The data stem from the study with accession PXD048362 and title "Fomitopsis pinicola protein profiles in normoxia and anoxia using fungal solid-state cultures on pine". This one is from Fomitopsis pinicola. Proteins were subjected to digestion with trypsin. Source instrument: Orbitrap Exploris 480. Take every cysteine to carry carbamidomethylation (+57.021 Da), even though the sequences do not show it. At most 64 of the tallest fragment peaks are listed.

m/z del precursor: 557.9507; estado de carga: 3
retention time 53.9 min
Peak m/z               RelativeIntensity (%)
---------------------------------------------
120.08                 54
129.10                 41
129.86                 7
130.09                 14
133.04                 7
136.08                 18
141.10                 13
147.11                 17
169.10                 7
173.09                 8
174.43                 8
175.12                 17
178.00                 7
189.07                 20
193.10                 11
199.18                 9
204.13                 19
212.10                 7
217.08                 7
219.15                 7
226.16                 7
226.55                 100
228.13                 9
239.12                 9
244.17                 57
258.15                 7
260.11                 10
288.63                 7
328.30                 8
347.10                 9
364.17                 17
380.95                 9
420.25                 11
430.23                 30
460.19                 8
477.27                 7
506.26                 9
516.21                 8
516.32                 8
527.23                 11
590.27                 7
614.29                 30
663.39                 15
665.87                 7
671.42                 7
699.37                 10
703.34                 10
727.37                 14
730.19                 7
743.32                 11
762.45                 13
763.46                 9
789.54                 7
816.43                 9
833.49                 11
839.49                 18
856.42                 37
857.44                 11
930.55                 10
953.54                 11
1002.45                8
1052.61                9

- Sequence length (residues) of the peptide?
  Length: 15 residues.

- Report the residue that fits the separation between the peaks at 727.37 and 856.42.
  Observed difference: 129.05. Matching residue: glutamate (E). Residue mass: 129.04.

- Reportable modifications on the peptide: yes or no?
  No reportable modification.

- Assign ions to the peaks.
  y2 244.17
y1-H2O 129.10
b8 856.42
y4 430.23
b6 614.29
y1 147.11
b7 727.37
y1-NH3 130.09
y6 703.34
a7 699.37
y7 816.43
int CAD 347.10
y5 590.27
y2-H2O 226.16
immonium C(cam) 133.04

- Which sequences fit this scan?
  RIDGDGLEIICADPK (99%)

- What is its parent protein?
  Trehalase (FOMPIDRAFT_96258, S8FJS7, Fomitopsis schrenkii), residues 181 to 195.

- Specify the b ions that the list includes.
  b6, b7 and b8.